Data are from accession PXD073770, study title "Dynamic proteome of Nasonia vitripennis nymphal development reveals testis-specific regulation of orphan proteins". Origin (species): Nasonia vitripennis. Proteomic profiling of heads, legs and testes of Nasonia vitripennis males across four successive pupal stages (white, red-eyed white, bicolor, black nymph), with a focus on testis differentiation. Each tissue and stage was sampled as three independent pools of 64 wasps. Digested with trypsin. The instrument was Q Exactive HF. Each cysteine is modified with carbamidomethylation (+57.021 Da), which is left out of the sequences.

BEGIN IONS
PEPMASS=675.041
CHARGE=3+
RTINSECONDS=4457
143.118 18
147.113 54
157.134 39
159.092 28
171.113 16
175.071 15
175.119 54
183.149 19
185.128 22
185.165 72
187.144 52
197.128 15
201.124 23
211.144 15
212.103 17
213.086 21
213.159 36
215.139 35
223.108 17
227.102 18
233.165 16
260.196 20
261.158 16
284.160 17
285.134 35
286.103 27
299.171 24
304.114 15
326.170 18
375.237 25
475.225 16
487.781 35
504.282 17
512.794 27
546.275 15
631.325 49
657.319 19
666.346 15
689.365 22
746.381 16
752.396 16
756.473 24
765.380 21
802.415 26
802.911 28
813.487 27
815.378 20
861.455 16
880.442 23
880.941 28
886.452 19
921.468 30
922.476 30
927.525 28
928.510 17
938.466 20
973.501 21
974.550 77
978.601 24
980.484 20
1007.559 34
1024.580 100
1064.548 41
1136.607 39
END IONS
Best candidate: VISTLEENLPNGPSIQALK
Confidence: 90%
Other possibilities: none in contention
Matched intensity: 25%
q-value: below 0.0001
Observed mass: 2022.101 Da
Annotated peaks:
1024.580 y10
185.165 a2
147.113 y1
213.159 b2
1007.559 y10-NH3
927.525 y9
512.794 y10^2+
813.487 y8
260.196 y2
886.452 b8
504.282 y10-NH3^2+